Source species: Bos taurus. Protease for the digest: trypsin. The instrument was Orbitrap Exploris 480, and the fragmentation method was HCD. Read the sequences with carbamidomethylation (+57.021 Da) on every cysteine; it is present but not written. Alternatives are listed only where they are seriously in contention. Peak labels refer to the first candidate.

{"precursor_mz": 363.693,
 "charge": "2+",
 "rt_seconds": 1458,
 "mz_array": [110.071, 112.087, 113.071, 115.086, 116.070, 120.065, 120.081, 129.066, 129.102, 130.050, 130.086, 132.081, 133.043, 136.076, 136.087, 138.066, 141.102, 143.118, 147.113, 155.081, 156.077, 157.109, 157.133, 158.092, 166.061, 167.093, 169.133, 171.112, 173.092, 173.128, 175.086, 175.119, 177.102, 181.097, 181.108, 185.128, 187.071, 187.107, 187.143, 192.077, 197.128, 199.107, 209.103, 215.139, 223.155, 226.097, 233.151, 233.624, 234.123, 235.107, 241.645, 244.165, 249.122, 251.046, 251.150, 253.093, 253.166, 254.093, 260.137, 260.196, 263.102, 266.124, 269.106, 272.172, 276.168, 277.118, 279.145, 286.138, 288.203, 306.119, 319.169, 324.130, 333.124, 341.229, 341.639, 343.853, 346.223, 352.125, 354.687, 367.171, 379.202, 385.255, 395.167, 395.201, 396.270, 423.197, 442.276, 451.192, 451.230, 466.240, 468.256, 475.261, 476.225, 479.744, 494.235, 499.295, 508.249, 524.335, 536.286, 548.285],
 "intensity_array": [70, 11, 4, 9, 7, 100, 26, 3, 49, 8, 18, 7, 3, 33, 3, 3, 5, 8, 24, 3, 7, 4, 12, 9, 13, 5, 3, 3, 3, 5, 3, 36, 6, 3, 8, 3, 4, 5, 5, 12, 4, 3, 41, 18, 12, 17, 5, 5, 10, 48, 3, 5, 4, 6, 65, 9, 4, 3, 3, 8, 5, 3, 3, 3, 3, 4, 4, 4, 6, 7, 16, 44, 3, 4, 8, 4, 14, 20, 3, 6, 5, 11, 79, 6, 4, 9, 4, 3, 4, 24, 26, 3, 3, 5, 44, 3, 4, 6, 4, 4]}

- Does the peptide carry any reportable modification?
  No modification to report.

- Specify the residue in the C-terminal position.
  Threonine (T)

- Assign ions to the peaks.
  Imm-H	110.071
y1	120.065
a2	181.108
b2	209.103
y2-18	215.139
y2	233.151
int(DAV)	286.138
b3-18	306.119
y6-18^2	319.169
b3	324.130
precursor-18^2	354.687
a4	367.171
b4	395.167
int(HDAV)	423.197
a5	466.240
b5-18	476.225
b5	494.235

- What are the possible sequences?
  AHDAVLT
P(correct): 90%
Other candidates: n/a

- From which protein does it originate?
  Retinal guanylyl cyclase 1 (GUCY2D, P55203), residues 309 to 315.